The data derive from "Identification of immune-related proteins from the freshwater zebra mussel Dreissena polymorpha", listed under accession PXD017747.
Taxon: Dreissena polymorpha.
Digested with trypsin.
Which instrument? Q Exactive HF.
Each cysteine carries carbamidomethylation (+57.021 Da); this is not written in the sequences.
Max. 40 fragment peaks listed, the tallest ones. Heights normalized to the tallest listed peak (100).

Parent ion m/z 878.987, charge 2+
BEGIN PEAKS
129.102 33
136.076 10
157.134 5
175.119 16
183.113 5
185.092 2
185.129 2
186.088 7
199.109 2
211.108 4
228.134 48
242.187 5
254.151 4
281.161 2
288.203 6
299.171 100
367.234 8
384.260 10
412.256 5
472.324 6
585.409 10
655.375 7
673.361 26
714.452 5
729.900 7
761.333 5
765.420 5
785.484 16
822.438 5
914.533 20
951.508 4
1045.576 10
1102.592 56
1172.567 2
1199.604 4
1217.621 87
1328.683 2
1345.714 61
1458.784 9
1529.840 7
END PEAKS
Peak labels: 175.12 (y1) | 288.20 (y2) | 472.32 (y4) | 585.41 (y5) | 714.45 (y6) | 785.48 (y7) | 914.53 (y8) | 1045.58 (y9) | 1102.59 (y10) | 1217.62 (y11) | 1345.71 (y12) | 673.36 (y12 2+) | 1458.78 (y13) | 729.90 (y13 2+) | 1529.84 (y14) | 765.42 (y14 2+) | 822.44 (y15 2+) | 228.13 (b2) | 299.17 (b3) | 412.26 (b4) | 655.38 (b6) | 1172.57 (b11) | 384.26 (y3-NH3) | 1199.60 (y11-H2O) | 1328.68 (y12-NH3) | 211.11 (b2-NH3) | 281.16 (b3-H2O) | 157.13 (internal AI-CO) | 185.13 (internal AI) | 186.09 (internal NA) | 242.19 (internal IK)
Suggested sequence: INAIKDGMEAEIALLR
Probability correct: 99%
Monoisotopic mass: 1755.9553 Da | Share of listed intensity explained: 88% | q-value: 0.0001 | Source protein: C-type lectin domain-containing protein (DPMN_100969, A0A9D4R7X0) | Position in protein: 30-45 | Measured neutral mass: 1755.959 Da | Order taken from the database: A13-L14